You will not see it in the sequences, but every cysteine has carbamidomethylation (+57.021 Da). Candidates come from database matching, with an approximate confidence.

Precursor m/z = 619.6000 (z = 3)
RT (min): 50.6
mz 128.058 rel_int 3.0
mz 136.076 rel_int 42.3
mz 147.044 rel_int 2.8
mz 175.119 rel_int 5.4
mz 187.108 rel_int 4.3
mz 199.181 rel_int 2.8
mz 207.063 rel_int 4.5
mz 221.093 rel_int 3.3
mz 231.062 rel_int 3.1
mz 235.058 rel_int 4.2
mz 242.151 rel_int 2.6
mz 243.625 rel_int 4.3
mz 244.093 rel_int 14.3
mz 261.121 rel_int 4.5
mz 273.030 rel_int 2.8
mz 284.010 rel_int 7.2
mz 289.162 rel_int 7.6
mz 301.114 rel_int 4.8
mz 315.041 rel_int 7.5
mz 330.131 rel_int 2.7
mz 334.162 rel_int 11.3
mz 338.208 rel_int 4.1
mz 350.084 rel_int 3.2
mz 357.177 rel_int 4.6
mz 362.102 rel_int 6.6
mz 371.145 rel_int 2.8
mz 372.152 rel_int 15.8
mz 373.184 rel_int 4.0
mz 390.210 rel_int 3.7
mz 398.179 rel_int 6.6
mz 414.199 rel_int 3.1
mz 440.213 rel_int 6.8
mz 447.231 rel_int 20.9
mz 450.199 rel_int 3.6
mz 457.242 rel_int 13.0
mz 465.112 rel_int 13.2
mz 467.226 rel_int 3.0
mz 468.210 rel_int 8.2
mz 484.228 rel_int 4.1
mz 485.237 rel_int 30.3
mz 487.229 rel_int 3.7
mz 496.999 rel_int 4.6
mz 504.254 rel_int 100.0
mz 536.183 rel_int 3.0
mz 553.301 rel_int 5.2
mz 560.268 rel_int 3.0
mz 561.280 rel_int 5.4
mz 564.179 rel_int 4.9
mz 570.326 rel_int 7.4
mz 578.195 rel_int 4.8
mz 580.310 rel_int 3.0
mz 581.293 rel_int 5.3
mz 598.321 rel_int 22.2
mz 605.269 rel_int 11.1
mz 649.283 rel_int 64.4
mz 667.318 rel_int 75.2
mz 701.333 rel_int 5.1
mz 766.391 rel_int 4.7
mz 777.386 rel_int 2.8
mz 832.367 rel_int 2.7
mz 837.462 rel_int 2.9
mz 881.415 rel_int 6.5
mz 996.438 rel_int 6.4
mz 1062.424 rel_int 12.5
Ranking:
1) [Carbamyl]-GDQIICMDDVYGGTNR (strong, 90%)
Elemental formula: C74H117N23O29S2
Calculated monoisotopic mass: 1855.7829 Da
Protein: Cystathionine gamma-lyase (CTH, P32929)
Protein positions: 104-119
Species: Homo sapiens
Precursor neutral mass: 1855.778 Da
Peak annotations: 175.119 -> y(1), 289.162 -> y(2), 390.210 -> y(3), 447.231 -> y(4), 504.254 -> y(5), 667.318 -> y(6), 334.162 -> y(6)^2, 766.391 -> y(7), 881.415 -> y(8), 996.438 -> y(9), 373.184 -> y(3)-17, 487.229 -> y(5)-17, 243.625 -> y(5)-18^2, 221.093 -> internal YG, 231.062 -> internal DD, 242.151 -> internal QI, 244.093 -> internal DQ, 330.131 -> internal DDV, 357.177 -> internal DQI, 362.102 -> internal MDD, 136.076 -> imm. Y

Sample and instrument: The biological material was derived from Homo sapiens. MS/MS fragmentation: HCD.